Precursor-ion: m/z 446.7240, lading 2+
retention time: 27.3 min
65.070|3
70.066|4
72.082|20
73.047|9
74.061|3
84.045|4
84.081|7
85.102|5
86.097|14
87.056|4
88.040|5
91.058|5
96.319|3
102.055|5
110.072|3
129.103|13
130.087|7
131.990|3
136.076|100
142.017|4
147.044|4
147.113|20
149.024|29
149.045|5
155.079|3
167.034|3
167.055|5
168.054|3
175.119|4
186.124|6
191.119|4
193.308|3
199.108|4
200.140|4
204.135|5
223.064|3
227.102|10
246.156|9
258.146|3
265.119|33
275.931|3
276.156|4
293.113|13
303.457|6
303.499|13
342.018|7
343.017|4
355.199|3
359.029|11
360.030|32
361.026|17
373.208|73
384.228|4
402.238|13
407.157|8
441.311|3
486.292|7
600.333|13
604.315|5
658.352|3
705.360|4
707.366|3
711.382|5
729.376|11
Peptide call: YENIPEK
Est. probability: 99%
Alternatives: none close
Chemical formula: C40H61N9O14
Monoisotopic mass: 891.4338 Da
Precursor mass error: -0.4 ppm
Share of listed intensity explained: 56%
Bond coverage: 6 of 6
Source protein: Eukaryotic translation initiation factor 3 subunit B (eIF3b, Q0E940)
Protein's organism: Drosophila melanogaster
Order not fixed by the main ion series: none
Peak annotations: Imm-P at 70.066; Imm-E-H2O at 84.045; Imm-K-NH3 at 84.081; Imm-L/I at 86.097; Imm-N at 87.056; Imm-E at 102.055; y1-H2O at 129.103; y1-NH3 at 130.087; Imm-Y at 136.076; y1 at 147.113; PE-CO internal at 199.108; PE internal at 227.102; y2-H2O at 258.146; a2 at 265.119; y2 at 276.156; b2 at 293.113; y3-H2O at 355.199; y3 at 373.208; b3 at 407.157; y4 at 486.292; y5 at 600.333; y6 at 729.376

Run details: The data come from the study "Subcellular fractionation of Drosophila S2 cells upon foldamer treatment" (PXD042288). The sample material stems from Drosophila melanogaster. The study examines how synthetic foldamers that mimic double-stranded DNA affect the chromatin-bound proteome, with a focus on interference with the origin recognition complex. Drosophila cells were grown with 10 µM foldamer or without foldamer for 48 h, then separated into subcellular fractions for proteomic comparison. Recorded for this sample: material: cultured cells; medium: Schneider's Drosophila medium; time: 48 h. The digestion used trypsin. Tandem mass spectra were obtained on Q Exactive HF by means of HCD fragmentation.